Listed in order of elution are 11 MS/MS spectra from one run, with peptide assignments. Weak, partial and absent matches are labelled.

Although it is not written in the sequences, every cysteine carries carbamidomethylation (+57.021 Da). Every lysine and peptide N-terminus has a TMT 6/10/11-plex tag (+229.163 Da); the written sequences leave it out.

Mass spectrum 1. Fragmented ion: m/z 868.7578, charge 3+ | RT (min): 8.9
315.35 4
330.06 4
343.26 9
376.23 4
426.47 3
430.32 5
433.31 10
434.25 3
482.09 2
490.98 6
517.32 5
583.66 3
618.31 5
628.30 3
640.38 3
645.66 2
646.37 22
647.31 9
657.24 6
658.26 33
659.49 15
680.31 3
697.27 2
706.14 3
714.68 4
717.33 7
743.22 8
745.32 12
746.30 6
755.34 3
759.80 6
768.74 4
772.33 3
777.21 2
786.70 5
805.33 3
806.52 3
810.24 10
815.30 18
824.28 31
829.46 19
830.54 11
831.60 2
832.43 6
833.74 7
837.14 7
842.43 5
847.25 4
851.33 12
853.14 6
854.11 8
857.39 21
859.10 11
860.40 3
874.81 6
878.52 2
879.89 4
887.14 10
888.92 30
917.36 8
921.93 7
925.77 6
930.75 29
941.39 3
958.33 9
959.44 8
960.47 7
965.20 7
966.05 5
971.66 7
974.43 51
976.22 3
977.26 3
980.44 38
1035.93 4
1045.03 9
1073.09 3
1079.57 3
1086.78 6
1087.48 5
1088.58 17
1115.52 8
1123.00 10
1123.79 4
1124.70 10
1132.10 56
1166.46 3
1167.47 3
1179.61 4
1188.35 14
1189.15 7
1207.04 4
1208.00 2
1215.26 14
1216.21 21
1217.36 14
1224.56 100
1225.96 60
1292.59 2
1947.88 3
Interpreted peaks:
mz,ion
376.23,y1+
433.31,y2+
658.26,y4+
772.33,y5+
829.46,y6+
980.44,y7+
1166.46,y9+
657.24,y10++
815.30,y14++
887.14,y16++
930.75,y17++
343.26,b1+
430.32,b2+
517.32,b3+
745.32,b5+
832.43,b6+
917.36,b17++
640.38,y4-H2O+
755.34,y5-NH3+
628.30,b4-H2O+
958.33,b8-H2O+
315.35,a1+
646.37,b4+ or b12++
1123.00,y21-NH3++ or y21-H2O++
434.25,y2+ iso1
746.30,b5+ iso1
830.54,y6+ iso1
Proposed peptide: LSSEVSGSGSGNFGEEGNPQGK, carrying a sodium ion in place of a proton (+21.982 Da) at an undetermined site (prob. 0.90)

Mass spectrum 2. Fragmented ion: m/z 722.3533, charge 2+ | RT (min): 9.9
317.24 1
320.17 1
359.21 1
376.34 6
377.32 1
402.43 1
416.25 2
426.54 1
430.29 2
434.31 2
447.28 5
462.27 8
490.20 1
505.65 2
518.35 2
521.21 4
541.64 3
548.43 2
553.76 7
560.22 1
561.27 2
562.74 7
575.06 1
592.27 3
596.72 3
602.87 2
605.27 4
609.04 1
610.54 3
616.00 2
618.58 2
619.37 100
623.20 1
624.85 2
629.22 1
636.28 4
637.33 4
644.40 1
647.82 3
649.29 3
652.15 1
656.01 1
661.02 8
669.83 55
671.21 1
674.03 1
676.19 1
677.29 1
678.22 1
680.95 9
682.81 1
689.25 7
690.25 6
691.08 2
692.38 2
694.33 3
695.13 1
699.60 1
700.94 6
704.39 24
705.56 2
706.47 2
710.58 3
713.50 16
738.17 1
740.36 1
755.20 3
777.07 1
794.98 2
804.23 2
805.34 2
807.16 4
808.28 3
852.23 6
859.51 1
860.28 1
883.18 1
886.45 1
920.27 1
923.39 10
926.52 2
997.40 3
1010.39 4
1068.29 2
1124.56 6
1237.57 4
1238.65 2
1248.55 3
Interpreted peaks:
mz,ion
434.31,y4+
521.21,y5+
592.27,y6+
689.25,b4+
852.23,b5+
923.39,b6+
1010.39,b7+
1124.56,b8+
1237.57,b9+
416.25,y4-H2O+
462.27,a2+
713.50,precursor-H2O++
1238.65,b9+ iso1
Proposed peptide: EMAQYASNITS (prob. 0.99)
Modified residues: only the fixed ones; Share of listed intensity explained: 18%; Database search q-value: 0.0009; Peptide ends: one end was not made by the enzyme

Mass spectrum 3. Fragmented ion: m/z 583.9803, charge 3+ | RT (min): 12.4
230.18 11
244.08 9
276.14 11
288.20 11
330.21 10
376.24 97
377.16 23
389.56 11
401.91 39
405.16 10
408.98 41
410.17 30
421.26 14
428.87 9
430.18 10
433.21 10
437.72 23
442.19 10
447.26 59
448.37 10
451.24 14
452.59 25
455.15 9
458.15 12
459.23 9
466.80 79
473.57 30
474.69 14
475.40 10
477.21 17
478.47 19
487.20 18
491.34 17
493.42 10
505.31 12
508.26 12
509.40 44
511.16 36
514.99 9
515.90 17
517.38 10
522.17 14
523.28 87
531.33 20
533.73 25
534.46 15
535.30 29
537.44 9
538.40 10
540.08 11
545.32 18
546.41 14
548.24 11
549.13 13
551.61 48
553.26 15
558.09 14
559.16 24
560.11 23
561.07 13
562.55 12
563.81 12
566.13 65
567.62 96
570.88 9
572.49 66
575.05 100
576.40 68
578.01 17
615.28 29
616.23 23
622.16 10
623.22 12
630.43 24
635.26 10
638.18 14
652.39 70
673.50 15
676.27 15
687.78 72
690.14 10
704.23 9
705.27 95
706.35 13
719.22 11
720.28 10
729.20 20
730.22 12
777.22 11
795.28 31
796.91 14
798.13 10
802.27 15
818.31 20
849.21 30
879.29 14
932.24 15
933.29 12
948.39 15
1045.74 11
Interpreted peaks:
mz,ion
376.24,y1+
447.26,y2+
576.40,y3+
705.27,y4+
818.31,y5+
478.47,y6++
522.17,b2+
635.26,b3+
795.28,b4+
466.80,b5++
523.28,b6++
652.39,b8++
687.78,b9++
377.16,y1+ iso1
448.37,y2+ iso1
706.35,y4+ iso1
Proposed peptide: EYLCHLEEAK (prob. 0.99)
Modified residues: only the fixed ones; Share of listed intensity explained: 32%; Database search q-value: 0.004; Peptide ends: one end was not made by the enzyme

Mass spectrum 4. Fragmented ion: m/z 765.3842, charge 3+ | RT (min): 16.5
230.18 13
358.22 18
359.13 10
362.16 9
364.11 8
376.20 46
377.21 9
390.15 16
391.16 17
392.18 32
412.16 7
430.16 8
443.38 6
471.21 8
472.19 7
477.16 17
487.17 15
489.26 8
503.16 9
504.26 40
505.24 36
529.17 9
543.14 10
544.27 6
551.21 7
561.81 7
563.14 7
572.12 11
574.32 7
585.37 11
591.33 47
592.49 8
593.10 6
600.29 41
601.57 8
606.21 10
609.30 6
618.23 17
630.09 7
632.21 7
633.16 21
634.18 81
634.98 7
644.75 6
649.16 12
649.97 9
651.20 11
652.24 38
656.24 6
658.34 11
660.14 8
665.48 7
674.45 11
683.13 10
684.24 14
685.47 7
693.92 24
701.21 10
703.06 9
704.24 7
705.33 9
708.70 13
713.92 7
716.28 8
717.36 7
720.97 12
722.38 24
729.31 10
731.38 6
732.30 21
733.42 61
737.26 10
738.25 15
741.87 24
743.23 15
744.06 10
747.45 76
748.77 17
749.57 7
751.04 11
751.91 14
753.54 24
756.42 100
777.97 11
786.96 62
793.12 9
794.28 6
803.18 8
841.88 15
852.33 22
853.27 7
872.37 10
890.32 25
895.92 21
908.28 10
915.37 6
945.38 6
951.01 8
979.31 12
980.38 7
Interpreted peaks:
mz,ion
376.20,y1+
504.26,y2+
591.33,y3+
722.38,y4+
908.28,y6+
979.31,y7+
703.06,y12++
430.16,b2+
716.28,b5+
890.32,b7+
658.34,b12++
786.96,b15++
852.33,b16++
895.92,b17++
358.22,y1-H2O+
574.32,y3-NH3+
705.33,y4-NH3+
412.16,b2-H2O+
872.37,b7-H2O+
777.97,b15-H2O++
693.92,b13++ or y12-H2O++
377.21,y1+ iso1
592.49,y3+ iso1
980.38,y7+ iso1
Proposed peptide: EANN(+0.98)GSSPAGSLADAMSQK (prob. 0.95); or EAN(+0.98)NGSSPAGSLADAMSQK (prob. 0.05)
Modified residues: deamidation on N4; Share of listed intensity explained: 28%

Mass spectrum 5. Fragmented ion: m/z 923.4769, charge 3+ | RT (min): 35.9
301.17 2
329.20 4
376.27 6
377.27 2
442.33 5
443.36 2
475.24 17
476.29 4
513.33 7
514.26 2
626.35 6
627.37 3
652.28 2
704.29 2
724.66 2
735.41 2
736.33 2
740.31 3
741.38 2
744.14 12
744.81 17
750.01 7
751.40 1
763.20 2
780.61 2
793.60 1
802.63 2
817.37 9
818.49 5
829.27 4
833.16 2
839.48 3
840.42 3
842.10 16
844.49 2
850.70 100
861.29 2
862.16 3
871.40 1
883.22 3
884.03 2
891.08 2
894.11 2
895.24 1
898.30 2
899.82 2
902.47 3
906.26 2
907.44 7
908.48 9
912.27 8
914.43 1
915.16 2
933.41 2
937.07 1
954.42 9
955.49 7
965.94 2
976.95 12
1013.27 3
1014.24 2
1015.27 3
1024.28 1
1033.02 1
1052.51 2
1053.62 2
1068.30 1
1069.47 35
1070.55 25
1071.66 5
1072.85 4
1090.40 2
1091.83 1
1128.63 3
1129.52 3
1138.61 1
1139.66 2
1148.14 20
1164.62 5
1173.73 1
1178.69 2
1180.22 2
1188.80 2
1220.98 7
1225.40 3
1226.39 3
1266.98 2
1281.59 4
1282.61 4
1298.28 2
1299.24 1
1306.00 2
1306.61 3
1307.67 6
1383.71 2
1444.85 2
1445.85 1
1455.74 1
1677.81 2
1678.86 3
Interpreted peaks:
mz,ion
376.27,y1+
475.24,y2+
817.37,y5+
1128.63,y18++
329.20,b1+
442.33,b2+
513.33,b3+
626.35,b4+
740.31,b5+
954.42,b7+
652.28,b10++
976.95,b16++
1306.61,y9-NH3+
377.27,y1+ iso1
443.36,b2+ iso1
476.29,y2+ iso1
514.26,b3+ iso1
627.37,b4+ iso1
741.38,b5+ iso1
818.49,y5+ iso1
955.49,b7+ iso1
Proposed peptide: VIAINVDDPDAANYNDINDVK plus a sodium ion in place of a proton (+21.982 Da), site not determined (prob. 0.90)

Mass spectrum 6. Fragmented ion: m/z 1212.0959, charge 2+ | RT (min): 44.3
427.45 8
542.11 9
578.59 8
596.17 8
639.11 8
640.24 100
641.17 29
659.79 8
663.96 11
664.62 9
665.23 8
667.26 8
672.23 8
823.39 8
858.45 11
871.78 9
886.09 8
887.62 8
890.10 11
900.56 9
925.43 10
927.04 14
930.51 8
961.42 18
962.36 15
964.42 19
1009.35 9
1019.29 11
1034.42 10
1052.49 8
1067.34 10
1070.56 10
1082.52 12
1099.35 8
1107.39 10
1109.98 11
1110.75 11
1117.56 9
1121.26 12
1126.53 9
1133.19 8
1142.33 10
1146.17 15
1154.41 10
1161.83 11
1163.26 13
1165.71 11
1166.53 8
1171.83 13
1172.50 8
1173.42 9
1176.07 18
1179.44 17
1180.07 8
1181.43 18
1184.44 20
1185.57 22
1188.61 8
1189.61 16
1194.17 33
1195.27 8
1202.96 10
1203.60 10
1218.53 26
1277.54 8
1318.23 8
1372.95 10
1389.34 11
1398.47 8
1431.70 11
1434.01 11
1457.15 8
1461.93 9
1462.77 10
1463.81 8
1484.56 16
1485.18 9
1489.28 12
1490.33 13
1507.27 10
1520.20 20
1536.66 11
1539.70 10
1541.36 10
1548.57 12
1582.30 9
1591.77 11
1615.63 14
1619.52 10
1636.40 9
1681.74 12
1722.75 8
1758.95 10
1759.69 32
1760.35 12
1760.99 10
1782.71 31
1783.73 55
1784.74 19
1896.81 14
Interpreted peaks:
mz,ion
640.24,y6+
886.09,y8+
961.42,b7+
1536.66,b12+
1782.71,b14+
641.17,y6+ iso1
Proposed peptide: SPYSPAEEDALFMDLPTGPR at M+1 (prob. 0.35); or something else (prob. 0.65)

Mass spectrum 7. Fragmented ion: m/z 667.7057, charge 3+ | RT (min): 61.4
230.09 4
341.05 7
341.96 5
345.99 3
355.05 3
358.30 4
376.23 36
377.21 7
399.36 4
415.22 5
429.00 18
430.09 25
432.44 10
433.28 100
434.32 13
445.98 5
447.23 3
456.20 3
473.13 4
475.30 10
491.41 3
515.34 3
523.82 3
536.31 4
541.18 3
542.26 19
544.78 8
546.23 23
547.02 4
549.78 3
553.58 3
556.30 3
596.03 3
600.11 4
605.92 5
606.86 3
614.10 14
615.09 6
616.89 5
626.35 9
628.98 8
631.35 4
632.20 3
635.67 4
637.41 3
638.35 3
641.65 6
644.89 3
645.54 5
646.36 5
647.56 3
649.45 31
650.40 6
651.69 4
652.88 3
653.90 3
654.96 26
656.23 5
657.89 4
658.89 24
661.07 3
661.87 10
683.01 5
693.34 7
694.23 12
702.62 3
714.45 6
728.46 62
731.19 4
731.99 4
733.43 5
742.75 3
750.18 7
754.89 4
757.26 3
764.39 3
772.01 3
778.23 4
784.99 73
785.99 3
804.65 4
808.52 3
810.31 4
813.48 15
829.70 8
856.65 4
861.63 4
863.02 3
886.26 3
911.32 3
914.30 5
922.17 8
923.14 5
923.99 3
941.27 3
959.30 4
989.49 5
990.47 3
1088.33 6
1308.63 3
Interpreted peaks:
mz,ion
376.23,y1+
433.28,y2+
546.23,y3+
693.34,y4+
829.70,y12++
731.19,b4+
626.35,b8++
1308.63,b9+
654.96,b9++
728.46,b10++
784.99,b11++
813.48,b12++
661.87,precursor-H2O+++
377.21,y1+ iso1
434.32,y2+ iso1
Proposed peptide: NCLNPLFYGFLGK (prob. 0.99)
Modified residues: only the fixed ones; Share of listed intensity explained: 46%; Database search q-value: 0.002; Peptide ends: one end was not made by the enzyme

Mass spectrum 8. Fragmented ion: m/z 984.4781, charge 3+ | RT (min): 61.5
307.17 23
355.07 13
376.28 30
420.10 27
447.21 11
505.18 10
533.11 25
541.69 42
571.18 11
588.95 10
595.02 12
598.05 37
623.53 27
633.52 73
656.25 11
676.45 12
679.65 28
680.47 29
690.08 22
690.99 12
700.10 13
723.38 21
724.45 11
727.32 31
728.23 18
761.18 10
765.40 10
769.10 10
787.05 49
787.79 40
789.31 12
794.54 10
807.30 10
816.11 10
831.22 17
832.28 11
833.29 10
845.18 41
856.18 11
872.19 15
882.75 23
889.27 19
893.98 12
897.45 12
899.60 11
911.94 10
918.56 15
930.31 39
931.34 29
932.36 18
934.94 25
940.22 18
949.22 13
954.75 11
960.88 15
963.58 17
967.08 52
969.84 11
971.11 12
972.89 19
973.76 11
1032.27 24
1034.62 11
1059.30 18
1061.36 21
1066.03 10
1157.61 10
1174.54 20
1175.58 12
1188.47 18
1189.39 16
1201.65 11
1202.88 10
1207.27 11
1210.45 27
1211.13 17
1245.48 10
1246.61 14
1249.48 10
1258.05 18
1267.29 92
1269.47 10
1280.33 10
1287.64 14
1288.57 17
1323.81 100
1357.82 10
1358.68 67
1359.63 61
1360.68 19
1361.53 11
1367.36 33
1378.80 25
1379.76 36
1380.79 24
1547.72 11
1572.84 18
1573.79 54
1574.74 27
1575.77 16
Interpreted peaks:
mz,ion
307.17,y3+
420.10,y4+
533.11,y5+
761.18,y7+
889.27,y8+
571.18,b3+
831.22,b5+
930.31,b6+
1059.30,b7+
1188.47,b8+
1358.68,b10+
918.56,b14++
1245.48,y11+ or b9+
832.28,b5+ iso1
931.34,b6+ iso1
1189.39,b8+ iso1
1359.63,b10+ iso1
Proposed peptide: NNIEMVEEGISTCENLQDLLLSSN (prob. 0.90)
Modified residues: only the fixed ones; Share of listed intensity explained: 19%; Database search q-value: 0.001; Peptide ends: one end was not made by the enzyme

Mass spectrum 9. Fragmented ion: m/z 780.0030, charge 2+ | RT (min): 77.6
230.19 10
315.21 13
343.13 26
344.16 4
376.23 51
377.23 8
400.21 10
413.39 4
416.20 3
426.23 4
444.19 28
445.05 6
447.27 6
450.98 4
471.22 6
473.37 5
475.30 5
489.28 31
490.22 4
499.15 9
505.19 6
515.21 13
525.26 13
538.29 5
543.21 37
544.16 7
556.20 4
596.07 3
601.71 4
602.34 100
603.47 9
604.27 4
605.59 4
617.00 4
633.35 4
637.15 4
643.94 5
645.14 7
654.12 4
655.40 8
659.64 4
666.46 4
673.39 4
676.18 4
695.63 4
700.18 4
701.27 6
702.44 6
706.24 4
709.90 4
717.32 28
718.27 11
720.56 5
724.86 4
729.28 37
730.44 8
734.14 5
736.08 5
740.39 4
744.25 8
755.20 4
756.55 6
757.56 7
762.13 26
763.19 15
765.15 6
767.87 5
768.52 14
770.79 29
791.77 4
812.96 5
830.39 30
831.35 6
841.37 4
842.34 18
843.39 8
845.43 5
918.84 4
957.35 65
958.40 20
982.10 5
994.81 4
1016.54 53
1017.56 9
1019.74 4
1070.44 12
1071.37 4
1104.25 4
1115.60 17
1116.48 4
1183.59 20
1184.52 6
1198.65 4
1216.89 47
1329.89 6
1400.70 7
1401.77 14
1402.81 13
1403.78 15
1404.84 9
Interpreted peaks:
mz,ion
376.23,y1+
489.28,y2+
602.34,y3+
717.32,y4+
830.39,y5+
1016.54,y6+
1115.60,y7+
343.13,b1+
444.19,b2+
543.21,b3+
729.28,b4+
842.34,b5+
957.35,b6+
1070.44,b7+
1183.59,b8+
471.22,y2-H2O+
1198.65,y8-H2O+
426.23,b2-H2O+
525.26,b3-H2O+
315.21,a1+
416.20,a2+
515.21,a3+
770.79,precursor-H2O++
377.23,y1+ iso1
445.05,b2+ iso1
490.22,y2+ iso1
544.16,b3+ iso1
603.47,y3+ iso1
718.27,y4+ iso1
730.44,b4+ iso1
831.35,y5+ iso1
843.39,b5+ iso1
958.40,b6+ iso1
1017.56,y6+ iso1
1071.37,b7+ iso1
1116.48,y7+ iso1
1184.52,b8+ iso1
Proposed peptide: ITVWLDLLK (prob. 0.99)
Modified residues: only the fixed ones; Share of listed intensity explained: 64%; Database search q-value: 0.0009

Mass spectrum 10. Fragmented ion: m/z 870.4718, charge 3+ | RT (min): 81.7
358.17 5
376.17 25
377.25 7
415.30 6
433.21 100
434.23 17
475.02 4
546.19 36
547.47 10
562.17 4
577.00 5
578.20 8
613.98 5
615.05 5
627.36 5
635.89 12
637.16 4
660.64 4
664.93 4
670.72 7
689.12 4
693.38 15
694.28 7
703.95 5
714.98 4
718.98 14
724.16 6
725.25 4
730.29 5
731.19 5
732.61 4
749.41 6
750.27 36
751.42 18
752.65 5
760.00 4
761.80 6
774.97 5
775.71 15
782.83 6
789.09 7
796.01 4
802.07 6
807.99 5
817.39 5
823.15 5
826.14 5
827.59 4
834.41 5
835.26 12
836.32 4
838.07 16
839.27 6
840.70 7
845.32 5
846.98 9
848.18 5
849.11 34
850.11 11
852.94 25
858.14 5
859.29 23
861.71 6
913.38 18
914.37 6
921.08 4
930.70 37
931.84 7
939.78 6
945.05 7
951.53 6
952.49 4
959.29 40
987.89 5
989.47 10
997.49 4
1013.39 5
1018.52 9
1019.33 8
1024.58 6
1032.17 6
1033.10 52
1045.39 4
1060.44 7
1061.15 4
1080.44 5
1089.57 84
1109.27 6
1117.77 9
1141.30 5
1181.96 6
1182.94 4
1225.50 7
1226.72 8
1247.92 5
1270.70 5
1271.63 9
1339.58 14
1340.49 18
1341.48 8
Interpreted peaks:
mz,ion
376.17,y1+
433.21,y2+
546.19,y3+
693.38,y4+
750.27,y5+
913.38,y6+
1060.44,y7+
1270.70,y9+
635.89,y9++
749.41,y11++
1225.50,b8+
1339.58,b9+
718.98,b10++
775.71,b11++
849.11,b12++
930.70,b13++
959.29,b14++
1117.77,b17++
358.17,y1-H2O+
377.25,y1+ iso1
434.23,y2+ iso1
694.28,y4+ iso1
751.42,y5+ iso1
914.37,y6+ iso1
Proposed peptide: IAYFNNCLNPLFYGFLGK (prob. 0.99)
Modified residues: only the fixed ones; Share of listed intensity explained: 44%; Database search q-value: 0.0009; Peptide ends: one end was not made by the enzyme

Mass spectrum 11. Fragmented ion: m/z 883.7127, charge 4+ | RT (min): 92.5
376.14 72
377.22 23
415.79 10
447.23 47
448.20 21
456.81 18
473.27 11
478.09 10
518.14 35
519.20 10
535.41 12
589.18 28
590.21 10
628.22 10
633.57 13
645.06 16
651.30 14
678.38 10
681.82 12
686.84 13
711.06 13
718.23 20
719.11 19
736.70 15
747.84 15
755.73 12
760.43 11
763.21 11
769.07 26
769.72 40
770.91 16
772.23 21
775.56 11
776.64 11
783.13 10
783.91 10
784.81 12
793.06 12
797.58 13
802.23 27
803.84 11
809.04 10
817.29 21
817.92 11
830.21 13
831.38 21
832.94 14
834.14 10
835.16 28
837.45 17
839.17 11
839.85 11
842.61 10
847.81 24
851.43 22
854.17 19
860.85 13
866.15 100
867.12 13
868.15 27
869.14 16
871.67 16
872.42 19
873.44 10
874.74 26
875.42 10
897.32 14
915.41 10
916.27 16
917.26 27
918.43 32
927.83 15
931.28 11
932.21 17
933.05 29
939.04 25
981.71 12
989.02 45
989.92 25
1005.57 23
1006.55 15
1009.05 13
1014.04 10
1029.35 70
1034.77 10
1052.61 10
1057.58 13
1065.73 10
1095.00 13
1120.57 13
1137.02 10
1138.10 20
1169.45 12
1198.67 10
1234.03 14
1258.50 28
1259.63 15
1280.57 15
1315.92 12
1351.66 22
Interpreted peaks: no ion series assigned
Proposed peptide: not identified

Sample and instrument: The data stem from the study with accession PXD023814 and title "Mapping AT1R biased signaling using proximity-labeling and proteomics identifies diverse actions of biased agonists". The sample is from Homo sapiens. Sample details: material: cells (streptavidin-enriched proximity-labeled proteins); genotype: doxycycline-inducible AT1R-APEX overexpression; extract: biotin-streptavidin enrichment; method: TMT multiplexed labeling, Orbitrap. The digestion used trypsin. Tandem mass spectra were obtained by CID. The fragment scans are low resolution (about ±0.5 m/z).